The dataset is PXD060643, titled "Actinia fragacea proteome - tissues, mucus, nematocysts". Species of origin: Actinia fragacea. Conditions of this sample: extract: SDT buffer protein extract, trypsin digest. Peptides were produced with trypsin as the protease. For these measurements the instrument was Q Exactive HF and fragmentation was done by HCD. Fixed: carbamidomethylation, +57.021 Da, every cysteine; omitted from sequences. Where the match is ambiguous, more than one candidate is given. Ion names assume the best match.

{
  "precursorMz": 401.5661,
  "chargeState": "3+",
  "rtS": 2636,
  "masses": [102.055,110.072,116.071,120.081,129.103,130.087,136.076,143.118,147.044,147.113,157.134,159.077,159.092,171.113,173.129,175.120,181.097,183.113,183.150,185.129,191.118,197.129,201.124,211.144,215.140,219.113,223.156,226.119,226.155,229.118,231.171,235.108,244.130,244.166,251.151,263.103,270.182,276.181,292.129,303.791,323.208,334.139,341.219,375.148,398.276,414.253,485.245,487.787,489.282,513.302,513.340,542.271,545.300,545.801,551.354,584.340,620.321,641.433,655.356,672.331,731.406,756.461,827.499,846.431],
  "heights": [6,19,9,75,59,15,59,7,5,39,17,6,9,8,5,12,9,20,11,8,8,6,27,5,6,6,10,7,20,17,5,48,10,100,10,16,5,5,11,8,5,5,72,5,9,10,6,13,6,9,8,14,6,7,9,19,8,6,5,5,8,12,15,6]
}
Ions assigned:
147.113,y1 +K
244.166,y2 +P
513.340,y5 +LGV
641.433,y6 +K
756.461,y7 +D
827.499,y8 +A
414.253,y8^2
487.787,y9^2 +F
545.300,y10^2 +D
229.118,b2 +LD
129.103,y1-H2O
130.087,y1-NH3
226.155,y2-H2O
672.331,b6-H2O
201.124,a2
270.182,internal-LGV
334.139,internal-DFA
398.276,internal-KLGV
120.081,immonium F
545.801,y10^2+i
Shortlist:
  LDFADKLGVPK [0.99]
Mods: none; Formula: C56H91N13O16; Calculated mass: 1201.6707 Da; Precursor error: +4.8 ppm; Matched intensity: 45%; Cleavages seen: 8 of 10